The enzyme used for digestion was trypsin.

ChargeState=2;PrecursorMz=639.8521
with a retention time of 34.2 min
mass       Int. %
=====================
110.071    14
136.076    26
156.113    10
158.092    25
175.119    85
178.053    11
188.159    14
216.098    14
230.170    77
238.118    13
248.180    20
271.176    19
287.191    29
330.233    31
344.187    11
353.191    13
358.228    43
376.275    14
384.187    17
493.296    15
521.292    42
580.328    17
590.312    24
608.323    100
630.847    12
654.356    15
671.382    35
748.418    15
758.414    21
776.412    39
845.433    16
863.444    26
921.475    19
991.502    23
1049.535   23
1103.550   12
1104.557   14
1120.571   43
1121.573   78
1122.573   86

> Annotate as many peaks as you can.
175.119 (y1 +R) | 671.382 (y6) | 758.414 (y7 +S) | 921.475 (y8 +Y) | 287.191 (b1 +[TMT6plex]-G) | 358.228 (b2 +A) | 521.292 (b3 +Y) | 608.323 (b4 +S) | 776.412 (b6 +PA) | 863.444 (b7 +S) | 991.502 (b8 +Q) | 158.092 (y1-NH3) | 271.176 (y2-NH3) | 654.356 (y6-NH3) | 590.312 (b4-H2O) | 845.433 (b7-H2O) | 330.233 (a2) | 493.296 (a3) | 580.328 (a4) | 748.418 (a6) | 630.847 (prec-H2O(2+)) | 216.098 (internal SQ) | 384.187 (internal PASQ) | 136.076 (immonium Y) | 230.170 (whole tag)

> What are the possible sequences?
  [TMT6plex]-GAYSPASQIR (0.99)

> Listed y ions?
y1, y6, y7 and y8.

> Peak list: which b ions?
b1, b2, b3, b4, b6, b7 and b8.

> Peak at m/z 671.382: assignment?
The peak at m/z 671.382 comes from y6, that is, the last 6 residues (PASQIR), charge 1+.

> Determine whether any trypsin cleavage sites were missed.
No site was missed.